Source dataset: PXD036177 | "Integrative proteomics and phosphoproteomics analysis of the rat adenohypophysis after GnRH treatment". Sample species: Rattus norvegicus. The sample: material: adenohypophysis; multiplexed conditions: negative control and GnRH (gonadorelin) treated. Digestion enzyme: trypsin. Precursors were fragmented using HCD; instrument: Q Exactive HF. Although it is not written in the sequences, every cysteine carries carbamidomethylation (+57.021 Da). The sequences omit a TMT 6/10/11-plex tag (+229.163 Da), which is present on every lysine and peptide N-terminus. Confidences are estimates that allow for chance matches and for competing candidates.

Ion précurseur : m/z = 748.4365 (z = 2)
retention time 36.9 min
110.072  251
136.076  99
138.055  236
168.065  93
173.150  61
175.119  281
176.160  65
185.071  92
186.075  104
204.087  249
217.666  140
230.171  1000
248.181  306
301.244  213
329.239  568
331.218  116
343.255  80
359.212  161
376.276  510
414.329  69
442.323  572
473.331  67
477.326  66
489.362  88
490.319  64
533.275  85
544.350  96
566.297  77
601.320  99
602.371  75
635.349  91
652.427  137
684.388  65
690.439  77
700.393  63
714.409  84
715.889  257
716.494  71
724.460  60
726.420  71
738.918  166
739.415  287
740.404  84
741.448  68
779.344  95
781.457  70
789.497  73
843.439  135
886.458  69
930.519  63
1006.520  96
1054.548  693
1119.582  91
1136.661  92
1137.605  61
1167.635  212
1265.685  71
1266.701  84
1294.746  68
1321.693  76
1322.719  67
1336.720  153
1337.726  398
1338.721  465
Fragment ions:
175.119  y1 +R
886.458  y9
1054.548  y11 +PA
1167.635  y12 +L
329.239  b1 +V
442.323  b2 +L
724.460  b6
301.244  a1
414.329  a2
230.171  intact tag
What it could be: {"VLPAGGPAVACVR": "fairly confident"}
Theoretical neutral mass: 1494.8544 Da | Precursor error: +2.7 ppm | Matched intensity: 35% | Cleavages seen: 5 of 12 | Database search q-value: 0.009 | Order not fixed by the main ion series: P3-A4, P7-V12